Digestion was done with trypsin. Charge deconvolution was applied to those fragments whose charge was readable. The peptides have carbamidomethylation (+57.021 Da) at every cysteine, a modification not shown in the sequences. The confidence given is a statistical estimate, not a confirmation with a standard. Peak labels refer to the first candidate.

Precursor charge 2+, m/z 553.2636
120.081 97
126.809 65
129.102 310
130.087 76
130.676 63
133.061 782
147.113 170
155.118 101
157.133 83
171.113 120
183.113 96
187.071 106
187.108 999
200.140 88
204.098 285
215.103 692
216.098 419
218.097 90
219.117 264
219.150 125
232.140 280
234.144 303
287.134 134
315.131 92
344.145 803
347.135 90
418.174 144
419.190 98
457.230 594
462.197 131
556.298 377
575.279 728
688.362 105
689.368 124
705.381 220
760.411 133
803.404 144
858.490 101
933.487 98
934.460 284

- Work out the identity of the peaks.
  133.061 y(1)
204.098 y(2)
419.190 y(4)
215.103 b(2)
344.145 b(3)
457.230 b(4)
556.298 b(5)
187.071 y(2)-NH3
315.131 y(3)-NH3
187.108 a(2)
216.098 internal SQ
287.134 internal SQA
418.174 internal MSQA

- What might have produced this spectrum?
  DVEIVMSQAN (confidence 0.99)

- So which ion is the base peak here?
  That's a(2) at m/z 187.108, in other words the first 2 residues (DV), charge 1+, minus CO.